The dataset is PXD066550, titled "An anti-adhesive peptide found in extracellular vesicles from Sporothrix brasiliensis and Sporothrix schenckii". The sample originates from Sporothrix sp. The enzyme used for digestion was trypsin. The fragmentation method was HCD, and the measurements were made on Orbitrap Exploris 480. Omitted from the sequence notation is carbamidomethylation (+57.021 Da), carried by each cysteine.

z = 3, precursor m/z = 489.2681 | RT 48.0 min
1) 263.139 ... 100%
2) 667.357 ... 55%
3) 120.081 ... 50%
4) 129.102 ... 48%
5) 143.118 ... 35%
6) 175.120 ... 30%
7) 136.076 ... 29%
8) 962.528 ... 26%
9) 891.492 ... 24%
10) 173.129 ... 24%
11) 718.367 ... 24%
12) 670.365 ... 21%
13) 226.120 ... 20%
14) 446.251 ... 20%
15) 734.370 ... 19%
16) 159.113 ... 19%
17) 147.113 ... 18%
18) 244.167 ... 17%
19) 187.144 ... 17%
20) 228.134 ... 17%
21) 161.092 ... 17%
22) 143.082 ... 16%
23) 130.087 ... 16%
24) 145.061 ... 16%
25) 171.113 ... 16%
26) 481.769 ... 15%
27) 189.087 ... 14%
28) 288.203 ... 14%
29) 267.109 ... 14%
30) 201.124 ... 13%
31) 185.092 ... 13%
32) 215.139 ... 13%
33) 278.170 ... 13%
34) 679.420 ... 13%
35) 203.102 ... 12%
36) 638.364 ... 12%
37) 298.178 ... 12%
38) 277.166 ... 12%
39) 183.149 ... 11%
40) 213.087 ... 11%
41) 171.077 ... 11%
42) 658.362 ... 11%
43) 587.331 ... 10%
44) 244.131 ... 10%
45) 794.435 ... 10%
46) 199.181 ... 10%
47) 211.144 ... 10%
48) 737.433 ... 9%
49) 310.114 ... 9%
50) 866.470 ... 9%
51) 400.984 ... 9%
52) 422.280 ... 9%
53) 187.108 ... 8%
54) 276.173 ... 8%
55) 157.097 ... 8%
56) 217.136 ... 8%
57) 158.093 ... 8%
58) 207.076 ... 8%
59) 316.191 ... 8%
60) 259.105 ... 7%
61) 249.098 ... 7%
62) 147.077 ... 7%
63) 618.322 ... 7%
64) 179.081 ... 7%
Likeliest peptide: no reliable match
Precursor neutral mass: 1464.782 Da